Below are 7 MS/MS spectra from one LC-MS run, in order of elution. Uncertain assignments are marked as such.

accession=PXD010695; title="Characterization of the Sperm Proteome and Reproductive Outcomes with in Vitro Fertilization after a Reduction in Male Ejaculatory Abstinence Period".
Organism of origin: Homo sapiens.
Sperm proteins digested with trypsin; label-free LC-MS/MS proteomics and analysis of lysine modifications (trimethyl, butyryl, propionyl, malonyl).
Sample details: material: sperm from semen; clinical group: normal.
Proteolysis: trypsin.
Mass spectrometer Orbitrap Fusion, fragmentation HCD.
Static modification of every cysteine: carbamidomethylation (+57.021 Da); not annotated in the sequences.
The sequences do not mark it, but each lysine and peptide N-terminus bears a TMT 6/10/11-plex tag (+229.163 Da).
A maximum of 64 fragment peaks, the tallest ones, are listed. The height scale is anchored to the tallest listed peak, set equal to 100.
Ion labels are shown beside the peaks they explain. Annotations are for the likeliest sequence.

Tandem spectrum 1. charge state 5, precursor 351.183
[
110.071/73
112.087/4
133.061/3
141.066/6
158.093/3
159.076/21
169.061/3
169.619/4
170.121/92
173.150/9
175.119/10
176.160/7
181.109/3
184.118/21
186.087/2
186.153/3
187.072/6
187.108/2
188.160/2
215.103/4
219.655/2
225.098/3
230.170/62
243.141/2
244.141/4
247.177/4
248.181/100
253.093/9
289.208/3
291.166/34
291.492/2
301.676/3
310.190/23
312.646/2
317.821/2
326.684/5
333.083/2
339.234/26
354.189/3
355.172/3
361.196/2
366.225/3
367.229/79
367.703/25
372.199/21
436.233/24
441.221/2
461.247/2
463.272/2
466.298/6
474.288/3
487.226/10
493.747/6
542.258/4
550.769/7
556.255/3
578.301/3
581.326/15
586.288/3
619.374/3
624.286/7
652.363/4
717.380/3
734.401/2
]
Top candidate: unidentified
Observed mass: 1750.879 Da

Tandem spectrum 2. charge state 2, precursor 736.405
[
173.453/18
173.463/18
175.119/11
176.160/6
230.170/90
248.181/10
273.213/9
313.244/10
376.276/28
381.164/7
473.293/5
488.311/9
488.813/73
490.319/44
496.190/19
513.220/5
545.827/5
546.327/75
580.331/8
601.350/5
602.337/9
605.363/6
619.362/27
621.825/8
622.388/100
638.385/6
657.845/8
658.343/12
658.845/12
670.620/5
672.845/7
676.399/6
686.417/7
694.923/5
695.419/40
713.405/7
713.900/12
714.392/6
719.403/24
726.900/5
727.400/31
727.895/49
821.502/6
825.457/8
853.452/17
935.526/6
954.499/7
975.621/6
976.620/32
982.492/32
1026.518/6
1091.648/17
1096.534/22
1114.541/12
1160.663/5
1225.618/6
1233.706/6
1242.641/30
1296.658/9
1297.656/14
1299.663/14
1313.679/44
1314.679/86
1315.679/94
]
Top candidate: not identified
Observed mass: 1470.795 Da

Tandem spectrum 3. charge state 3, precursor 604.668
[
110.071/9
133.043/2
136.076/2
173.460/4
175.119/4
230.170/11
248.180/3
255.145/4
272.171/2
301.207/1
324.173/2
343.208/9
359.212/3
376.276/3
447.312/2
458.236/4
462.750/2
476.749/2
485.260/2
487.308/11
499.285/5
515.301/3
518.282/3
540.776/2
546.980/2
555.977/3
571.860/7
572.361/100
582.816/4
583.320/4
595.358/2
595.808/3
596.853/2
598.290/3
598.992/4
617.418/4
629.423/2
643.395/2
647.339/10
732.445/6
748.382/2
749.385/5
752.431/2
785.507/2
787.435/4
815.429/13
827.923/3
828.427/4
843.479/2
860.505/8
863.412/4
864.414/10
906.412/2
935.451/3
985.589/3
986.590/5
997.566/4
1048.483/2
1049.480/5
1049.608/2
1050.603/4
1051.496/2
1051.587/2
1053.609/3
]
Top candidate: not identified
Observed mass: 1810.982 Da

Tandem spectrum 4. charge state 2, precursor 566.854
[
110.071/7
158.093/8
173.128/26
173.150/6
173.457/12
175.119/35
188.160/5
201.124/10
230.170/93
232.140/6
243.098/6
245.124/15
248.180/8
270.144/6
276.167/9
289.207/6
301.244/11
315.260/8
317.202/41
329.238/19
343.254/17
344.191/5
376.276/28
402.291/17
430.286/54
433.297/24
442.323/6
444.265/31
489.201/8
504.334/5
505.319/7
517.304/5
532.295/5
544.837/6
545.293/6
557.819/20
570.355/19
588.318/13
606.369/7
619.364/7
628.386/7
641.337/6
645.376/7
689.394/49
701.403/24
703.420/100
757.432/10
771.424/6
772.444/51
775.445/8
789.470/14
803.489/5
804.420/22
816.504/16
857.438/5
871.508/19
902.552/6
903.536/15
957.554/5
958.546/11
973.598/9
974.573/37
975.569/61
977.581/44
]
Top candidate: unknown
Observed mass: 1131.693 Da

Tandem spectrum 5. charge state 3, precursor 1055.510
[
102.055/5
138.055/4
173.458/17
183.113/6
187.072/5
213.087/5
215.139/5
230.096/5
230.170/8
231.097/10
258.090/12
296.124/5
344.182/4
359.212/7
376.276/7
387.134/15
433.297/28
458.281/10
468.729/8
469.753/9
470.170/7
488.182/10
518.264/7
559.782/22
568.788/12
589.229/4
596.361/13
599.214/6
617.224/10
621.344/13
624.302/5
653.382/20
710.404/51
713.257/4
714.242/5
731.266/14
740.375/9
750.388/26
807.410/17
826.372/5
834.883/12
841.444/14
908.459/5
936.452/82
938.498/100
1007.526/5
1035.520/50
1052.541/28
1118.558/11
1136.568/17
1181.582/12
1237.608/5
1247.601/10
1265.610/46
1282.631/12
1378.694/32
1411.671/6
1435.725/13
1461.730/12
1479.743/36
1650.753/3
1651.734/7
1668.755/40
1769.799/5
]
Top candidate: unassigned
Observed mass: 3163.508 Da

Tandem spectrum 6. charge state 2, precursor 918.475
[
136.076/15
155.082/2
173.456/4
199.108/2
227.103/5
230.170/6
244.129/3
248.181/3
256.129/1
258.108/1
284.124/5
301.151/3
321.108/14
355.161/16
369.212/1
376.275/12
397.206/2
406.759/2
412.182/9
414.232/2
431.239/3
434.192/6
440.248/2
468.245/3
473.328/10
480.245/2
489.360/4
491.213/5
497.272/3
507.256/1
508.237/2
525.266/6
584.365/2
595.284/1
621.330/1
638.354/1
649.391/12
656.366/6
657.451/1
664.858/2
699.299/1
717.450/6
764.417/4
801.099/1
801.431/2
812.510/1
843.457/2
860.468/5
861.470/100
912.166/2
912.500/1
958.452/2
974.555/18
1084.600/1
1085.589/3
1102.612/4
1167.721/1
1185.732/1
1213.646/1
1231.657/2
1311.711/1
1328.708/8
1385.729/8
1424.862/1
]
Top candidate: unassigned
Observed mass: 1834.935 Da

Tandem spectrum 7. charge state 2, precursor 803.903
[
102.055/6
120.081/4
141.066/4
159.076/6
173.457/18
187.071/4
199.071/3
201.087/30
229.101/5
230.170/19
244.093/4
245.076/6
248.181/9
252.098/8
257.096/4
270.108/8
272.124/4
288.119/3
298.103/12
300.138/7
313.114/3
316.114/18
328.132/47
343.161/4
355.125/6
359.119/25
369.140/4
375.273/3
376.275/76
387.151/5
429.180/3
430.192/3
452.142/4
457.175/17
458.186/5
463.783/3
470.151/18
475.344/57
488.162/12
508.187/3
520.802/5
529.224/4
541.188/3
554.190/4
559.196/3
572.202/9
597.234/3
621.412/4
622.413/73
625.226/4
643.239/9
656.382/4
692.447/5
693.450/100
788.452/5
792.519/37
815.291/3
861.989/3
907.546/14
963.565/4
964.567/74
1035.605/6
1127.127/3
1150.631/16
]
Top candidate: no peptide assigned
Observed mass: 1605.791 Da